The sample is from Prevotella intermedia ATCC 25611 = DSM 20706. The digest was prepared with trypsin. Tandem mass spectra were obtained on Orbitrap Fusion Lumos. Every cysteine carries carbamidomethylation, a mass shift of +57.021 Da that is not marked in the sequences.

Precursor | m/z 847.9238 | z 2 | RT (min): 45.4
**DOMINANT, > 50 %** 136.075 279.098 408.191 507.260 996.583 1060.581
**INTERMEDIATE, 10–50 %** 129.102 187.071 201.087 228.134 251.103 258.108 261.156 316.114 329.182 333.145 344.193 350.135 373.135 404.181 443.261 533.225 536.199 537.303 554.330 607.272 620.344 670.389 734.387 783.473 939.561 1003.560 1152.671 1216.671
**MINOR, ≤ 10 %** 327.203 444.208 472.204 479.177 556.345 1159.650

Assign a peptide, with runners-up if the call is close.
YDAEGVGGVLNIVM[Oxidation]NK
Conf.: very high

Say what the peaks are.
129.102  y1-H2O
136.075  immonium Y
187.071  internal-DA
201.087  internal-AE
228.134  internal-LN
251.103  a2
258.108  internal-AEG
261.156  y2
279.098  b2
316.114  internal-DAE
327.203  internal-VLN
344.193  y3-CH4SO
350.135  b3
373.135  internal-DAEG
408.191  y3
443.261  y4-CH4SO
479.177  b4
507.260  y4
536.199  b5
556.345  y5-CH4SO
620.344  y5
670.389  y6-CH4SO
734.387  y6
783.473  y7-CH4SO
939.561  y9-CH4SO
996.583  y10-CH4SO
1003.560  y9
1060.581  y10
1152.671  y12-CH4SO
1159.650  y11
1216.671  y12

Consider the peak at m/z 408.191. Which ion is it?
Peak at m/z 408.191, assigned y3: the last 3 residues (MNK), charge 1+.